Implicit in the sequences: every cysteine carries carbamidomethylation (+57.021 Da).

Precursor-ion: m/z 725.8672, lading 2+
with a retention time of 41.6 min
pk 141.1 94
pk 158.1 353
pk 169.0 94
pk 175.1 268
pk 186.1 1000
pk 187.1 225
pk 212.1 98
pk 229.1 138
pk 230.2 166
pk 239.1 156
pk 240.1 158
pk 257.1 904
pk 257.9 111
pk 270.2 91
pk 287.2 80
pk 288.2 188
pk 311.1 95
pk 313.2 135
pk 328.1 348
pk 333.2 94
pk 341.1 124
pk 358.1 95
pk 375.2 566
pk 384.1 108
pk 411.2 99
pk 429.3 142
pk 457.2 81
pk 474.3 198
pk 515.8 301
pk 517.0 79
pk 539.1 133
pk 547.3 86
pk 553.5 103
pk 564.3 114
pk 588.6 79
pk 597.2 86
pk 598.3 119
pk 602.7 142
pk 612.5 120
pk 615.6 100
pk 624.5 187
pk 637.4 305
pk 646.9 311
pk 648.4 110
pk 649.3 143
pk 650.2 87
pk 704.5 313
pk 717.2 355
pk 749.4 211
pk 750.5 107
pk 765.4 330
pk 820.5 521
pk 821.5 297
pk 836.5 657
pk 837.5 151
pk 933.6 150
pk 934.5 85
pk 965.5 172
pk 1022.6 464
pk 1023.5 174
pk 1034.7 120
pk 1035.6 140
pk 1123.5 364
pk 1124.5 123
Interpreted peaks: 158.1 -> a2, 169.0 -> b2-NH3, 175.1 -> y1, 186.1 -> b2, 229.1 -> a3, 239.1 -> b3-H2O, 240.1 -> b3-NH3, 257.1 -> b3, 270.2 -> y2-H2O, 288.2 -> y2, 311.1 -> b4-NH3, 328.1 -> b4, 375.2 -> y3, 411.2 -> b5-H2O, 429.3 -> b5, 474.3 -> y4, 588.6 -> y11-H2O^2, 637.4 -> y5, 717.2 -> p-H2O^2, 765.4 -> y6, 836.5 -> y7, 837.5 -> y7+i, 965.5 -> y8, 1022.6 -> y9, 1023.5 -> y9+i, 1123.5 -> y10, 1124.5 -> y10+i
Ranked matches:
- NAAATGEAQYVSIR (high, 99%)
Mods: none
Chemical formula: C61H99N19O22
Calculated monoisotopic mass: 1449.7212 Da
Matched intensity: 59%
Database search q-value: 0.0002
Order taken from the database: N1-A2

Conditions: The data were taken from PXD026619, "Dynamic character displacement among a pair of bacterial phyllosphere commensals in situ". The study covers Rhizobium sp. Leaf68 and Sphingomonas sp. Leaf257. Enzyme: trypsin. For these measurements the instrument was Orbitrap Fusion and fragmentation was done by HCD. Fragment tolerance: 0.5 m/z.